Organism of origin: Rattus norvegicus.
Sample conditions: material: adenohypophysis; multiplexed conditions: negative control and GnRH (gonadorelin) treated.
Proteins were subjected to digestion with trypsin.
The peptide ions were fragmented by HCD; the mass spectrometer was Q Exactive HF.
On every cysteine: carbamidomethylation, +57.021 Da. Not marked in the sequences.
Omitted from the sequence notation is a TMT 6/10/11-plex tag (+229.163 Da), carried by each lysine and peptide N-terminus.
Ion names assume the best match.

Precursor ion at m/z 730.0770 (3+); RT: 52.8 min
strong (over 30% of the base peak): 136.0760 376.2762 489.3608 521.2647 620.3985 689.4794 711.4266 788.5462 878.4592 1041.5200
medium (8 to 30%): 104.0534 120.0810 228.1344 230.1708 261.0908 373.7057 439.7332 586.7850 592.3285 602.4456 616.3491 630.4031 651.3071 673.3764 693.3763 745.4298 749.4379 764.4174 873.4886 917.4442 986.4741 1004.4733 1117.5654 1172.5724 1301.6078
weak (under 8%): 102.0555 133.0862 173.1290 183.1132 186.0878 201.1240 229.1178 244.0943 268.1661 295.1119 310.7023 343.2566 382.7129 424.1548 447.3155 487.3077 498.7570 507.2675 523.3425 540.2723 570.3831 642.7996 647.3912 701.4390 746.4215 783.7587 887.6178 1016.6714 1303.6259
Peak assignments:
imm(E)	102.0555
imm(M)	104.0534
imm(Y)	136.0760
internal-SL-28	173.1290
internal-SL-18	183.1132
internal-AN	186.0878
internal-SL	201.1240
internal-EV	229.1178
whole tag	230.1708
internal-ME	261.0908
internal-YM	295.1119
y1	376.2762
internal-YME	424.1548
y2	489.3608
b4	592.3285
y3	602.4456
y4	689.4794
b5	693.3763
b6	764.4174
y5	788.5462
b7	878.4592
y6	887.6178
y7	1016.6714
b8	1041.5200
b9	1172.5724
b10	1301.6078
Candidates: {"YGAATANYMEVVSLLK": "99%"}
Elemental formula: C94[13C]8H164N20[15N]2O28S | Theoretical neutral mass: 2187.2015 Da | Error: +3.5 ppm | Backbone bonds with an ion: 12 of 15 | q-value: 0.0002 | Precursor neutral mass: 2187.209 Da | Order not fixed by the main ion series: Y1-A4